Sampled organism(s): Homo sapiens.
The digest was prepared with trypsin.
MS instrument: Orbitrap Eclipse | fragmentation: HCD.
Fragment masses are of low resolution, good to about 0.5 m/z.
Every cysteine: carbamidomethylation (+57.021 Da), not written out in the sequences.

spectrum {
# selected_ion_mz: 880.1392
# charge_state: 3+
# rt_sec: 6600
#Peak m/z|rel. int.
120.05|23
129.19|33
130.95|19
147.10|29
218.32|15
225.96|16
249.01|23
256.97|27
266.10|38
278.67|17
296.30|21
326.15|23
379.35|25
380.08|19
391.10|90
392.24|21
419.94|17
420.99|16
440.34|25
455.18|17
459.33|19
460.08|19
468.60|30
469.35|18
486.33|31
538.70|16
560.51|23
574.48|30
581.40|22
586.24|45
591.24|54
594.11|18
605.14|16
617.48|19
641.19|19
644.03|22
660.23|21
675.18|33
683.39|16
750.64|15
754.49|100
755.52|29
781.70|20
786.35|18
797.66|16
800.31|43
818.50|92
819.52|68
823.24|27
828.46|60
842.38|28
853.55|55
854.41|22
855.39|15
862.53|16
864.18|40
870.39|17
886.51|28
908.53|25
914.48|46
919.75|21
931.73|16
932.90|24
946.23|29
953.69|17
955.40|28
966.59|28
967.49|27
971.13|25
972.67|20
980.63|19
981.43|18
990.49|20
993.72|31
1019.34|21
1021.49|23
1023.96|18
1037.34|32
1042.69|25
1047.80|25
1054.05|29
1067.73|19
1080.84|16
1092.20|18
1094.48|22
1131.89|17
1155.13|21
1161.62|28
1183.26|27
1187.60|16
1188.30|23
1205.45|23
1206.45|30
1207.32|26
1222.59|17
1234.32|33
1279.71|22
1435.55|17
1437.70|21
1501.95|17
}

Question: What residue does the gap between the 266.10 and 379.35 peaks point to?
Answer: A gap of 113.25 fits leucine or isoleucine (L/I), residue mass 113.08.

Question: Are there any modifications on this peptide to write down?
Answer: No, none.

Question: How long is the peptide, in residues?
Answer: Peptide length = 23 residues.

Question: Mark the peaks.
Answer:
147.10 → y1 +K
391.10 → y3 +PF
591.24 → y5 +SL
296.30 → y5 2+
754.49 → y6 +Y
853.55 → y7 +V
966.59 → y8 +L
1094.48 → y9 +Q
1222.59 → y10 +Q
1054.05 → y18 2+
266.10 → b2 +QH
379.35 → b3 +I
818.50 → b8
1187.60 → b11 +LQQ
129.19 → y1-H2O
486.33 → y4-H2O
249.01 → b2-NH3
914.48 → b9-NH3
120.05 → Imm-F
392.24 → y3 iso1
755.52 → y6 iso1

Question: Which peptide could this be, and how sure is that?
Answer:
1) QHIPGATLLQQNDQQLVYSLPFK: very high

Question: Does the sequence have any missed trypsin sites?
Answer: No site was missed.